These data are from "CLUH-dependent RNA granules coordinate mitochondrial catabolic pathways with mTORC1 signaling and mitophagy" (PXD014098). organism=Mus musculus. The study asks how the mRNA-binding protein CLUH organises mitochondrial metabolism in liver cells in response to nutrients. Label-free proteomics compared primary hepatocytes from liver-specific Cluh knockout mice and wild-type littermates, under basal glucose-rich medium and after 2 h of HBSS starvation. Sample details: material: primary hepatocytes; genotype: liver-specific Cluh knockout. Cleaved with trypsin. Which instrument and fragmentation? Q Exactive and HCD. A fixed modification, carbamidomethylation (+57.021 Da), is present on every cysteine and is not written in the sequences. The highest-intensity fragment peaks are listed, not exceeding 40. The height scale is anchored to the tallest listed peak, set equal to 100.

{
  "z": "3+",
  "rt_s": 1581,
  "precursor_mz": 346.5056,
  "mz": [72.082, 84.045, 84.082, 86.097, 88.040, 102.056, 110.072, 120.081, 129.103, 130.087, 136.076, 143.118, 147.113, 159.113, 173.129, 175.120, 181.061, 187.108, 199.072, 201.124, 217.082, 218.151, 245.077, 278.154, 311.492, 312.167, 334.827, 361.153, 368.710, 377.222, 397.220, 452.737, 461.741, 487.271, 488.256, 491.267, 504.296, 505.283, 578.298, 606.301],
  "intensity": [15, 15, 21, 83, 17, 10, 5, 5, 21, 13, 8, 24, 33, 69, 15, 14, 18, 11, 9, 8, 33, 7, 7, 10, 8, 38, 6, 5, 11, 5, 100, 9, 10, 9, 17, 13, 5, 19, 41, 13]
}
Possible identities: {"DEGIYRER": 0.99}
Elemental formula: C43H68N14O16
Intensity explained: 47%
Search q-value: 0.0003
Protein: ADP-ribose glycohydrolase MACROD1 (Macrod1, Q922B1)
Order taken from the database: Y5-E7
Annotation: 397.220 (y6++); 86.097 (Imm-L/I); 312.167 (y4++); 217.082 (a2+); 88.040 (a1+); 84.045 (Imm-E-H2O); 175.120 (y1+); 606.301 (y4-NH3+); 368.710 (y5++); 461.741 (y7++); 102.056 (Imm-E); 452.737 (y7-H2O++); 136.076 (Imm-Y); 245.077 (b2+)